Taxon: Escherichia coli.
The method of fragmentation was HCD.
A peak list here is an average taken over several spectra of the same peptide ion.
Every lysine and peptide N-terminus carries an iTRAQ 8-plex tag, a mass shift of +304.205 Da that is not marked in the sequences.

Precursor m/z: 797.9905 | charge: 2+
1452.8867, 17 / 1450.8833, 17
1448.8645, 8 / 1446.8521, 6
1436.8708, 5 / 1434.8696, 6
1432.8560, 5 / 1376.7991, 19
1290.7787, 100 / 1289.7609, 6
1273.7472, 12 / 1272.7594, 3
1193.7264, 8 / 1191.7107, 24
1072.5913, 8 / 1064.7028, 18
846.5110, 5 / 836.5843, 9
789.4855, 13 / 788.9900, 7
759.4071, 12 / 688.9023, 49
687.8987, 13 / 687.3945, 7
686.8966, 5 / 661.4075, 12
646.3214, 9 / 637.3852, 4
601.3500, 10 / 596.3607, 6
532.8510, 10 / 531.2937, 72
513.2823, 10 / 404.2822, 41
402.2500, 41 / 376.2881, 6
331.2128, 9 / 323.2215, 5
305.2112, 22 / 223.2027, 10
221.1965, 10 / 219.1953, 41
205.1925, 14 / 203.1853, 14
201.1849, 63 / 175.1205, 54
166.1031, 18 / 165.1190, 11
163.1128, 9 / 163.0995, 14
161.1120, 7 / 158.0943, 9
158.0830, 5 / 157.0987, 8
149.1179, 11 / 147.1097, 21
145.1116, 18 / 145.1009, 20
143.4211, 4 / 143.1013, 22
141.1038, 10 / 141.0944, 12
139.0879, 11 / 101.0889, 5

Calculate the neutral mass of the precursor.
M = (m/z − 1.00728) × 2 = 1593.966 Da.

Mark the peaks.
y1 at 175.1205 | y3 at 331.2128 | y4 at 402.2500 | y5 at 531.2937 | y6 at 646.3214 | y7 at 759.4071 | y8 at 1191.7107 | y8 2+ at 596.3607 | b1 at 404.2822 | b2 at 836.5843 | b4 at 1064.7028 | b4 2+ at 532.8510 | b7 2+ at 661.4075 | y1-NH3 at 158.0943 | y5-H2O at 513.2823 | a1 at 376.2881 | prec-H2O 2+ at 788.9900 | prec-NH3 2+ at 789.4855 | whole tag at 305.2112

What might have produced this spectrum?
VKLDEAGVR - 0.99

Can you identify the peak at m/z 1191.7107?
Ion y8 is the peak at m/z 1191.7107: the last 8 residues (KLDEAGVR), charge 1+.

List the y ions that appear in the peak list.
y1, y3, y4, y5, y6, y7 and y8.

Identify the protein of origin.
Succinate--CoA ligase [ADP-forming] subunit alpha (sucD, P0AGE9), residues 110 to 118.